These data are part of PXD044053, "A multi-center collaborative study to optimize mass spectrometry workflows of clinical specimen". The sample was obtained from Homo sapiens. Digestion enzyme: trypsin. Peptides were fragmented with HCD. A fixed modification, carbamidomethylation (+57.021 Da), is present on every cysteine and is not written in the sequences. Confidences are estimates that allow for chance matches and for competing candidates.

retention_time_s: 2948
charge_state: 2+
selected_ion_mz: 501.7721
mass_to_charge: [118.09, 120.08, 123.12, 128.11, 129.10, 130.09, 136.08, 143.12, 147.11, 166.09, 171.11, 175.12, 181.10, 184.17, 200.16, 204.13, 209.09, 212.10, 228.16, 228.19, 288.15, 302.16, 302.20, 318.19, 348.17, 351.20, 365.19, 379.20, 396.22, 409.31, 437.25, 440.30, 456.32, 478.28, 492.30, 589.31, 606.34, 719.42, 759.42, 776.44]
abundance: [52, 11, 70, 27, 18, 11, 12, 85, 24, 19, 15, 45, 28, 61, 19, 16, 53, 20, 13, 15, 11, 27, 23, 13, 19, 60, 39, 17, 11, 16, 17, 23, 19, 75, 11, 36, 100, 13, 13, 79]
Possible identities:
  EPGLQIW(kyn)R (prob. 0.90)
Formula: C45H71N13O13
Monoisotopic mass: 1001.5294 Da
Mass error: +0.2 ppm
Share of listed intensity explained: 50%
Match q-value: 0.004
Measured neutral mass: 1001.530 Da
Order not shown by the fragments: none
Annotation: y1 = 175.12, y2 = 365.19, y3 = 478.28, y4 = 606.34, y5 = 719.42, y6 = 776.44, y7++ = 437.25, y2-NH3 = 348.17, y4-NH3 = 589.31, y6-NH3 = 759.42, b2-H2O = 209.09, b4-H2O = 379.20, internal GL-CO = 143.12, internal GL = 171.11, internal PGLQ = 396.22